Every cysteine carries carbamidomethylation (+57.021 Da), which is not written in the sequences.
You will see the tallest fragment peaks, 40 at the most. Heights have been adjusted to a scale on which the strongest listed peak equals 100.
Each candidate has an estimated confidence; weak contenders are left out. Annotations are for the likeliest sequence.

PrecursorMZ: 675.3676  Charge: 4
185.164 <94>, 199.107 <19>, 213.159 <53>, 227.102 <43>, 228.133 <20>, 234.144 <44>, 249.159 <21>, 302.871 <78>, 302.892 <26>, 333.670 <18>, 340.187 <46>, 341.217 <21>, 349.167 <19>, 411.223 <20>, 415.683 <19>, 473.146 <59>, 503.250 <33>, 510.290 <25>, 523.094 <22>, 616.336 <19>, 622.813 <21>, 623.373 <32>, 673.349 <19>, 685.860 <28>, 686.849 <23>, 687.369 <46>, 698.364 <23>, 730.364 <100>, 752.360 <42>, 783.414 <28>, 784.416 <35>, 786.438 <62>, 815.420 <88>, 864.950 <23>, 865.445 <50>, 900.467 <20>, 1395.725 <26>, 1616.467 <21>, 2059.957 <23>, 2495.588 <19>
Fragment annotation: a2 185.164, int. PE-CO 199.107, b2 213.159, int. PE 227.102, int. AVG 228.133, y2 234.144, int. PEL 340.187, int. IAVG 341.217, y3 349.167, int. APEL 411.223, int. PELY 503.250, b5 510.290, int. PELYI 616.336, y11++ 622.813, b6 623.373, y13++ 686.849, int. PELYIA 687.369, y14-CH4SO++ 698.364, y14++ 730.364, y7 752.360, y16-CH4SO++ 783.414, b7 786.438, y16++ 815.420, y17++ 864.950, y8 865.445, y18++ 900.467, y14-CH4SO 1395.725
Putative IDs:
  IVAPELYIAVGISGAIQ[Deamidated]HLAGM[Oxidation]KDSK: strong, 95%
Elemental formula: C121H200N30O37S | Theoretical neutral mass: 2697.4411 Da | Mass error: +0.1 ppm | Explained intensity: 73% | Bond coverage: 14 of 25 | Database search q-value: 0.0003 | Species: Mus musculus | Neutral mass: 2697.441 Da

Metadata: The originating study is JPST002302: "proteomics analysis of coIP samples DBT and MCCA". Species sampled: Mus musculus. Sample details: treatment: anti-MCCA antibody pull-down. The digest was prepared with trypsin. Spectra were recorded on Q Exactive using HCD fragmentation.